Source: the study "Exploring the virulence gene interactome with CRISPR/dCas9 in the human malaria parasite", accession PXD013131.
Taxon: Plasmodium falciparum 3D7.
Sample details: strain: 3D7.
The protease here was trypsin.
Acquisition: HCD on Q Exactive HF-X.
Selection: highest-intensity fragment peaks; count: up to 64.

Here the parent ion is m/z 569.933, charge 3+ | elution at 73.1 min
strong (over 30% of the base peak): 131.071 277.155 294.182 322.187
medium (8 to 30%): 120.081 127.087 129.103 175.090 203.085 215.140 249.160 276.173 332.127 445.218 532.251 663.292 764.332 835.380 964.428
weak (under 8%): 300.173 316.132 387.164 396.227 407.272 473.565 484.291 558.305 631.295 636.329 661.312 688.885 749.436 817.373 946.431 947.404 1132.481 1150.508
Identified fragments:
- a2, 175.090
- b2, 203.085
- b3, 332.127
- b4, 445.218
- y4, 532.251
- b5, 558.305
- y5, 663.292
- y6, 764.332
- y7-H2O, 817.373
- y7, 835.380
- y8-NH3, 947.404
- y8, 964.428
- y9-H2O, 1132.481
- y9, 1150.508
Candidate peptides:
1) AMEIIWEATMNNER (0.99)
Elemental formula: C72H114N20O24S2; Matched intensity: 32%; Backbone bonds with an ion: 9 of 13; Measured neutral mass: 1706.777 Da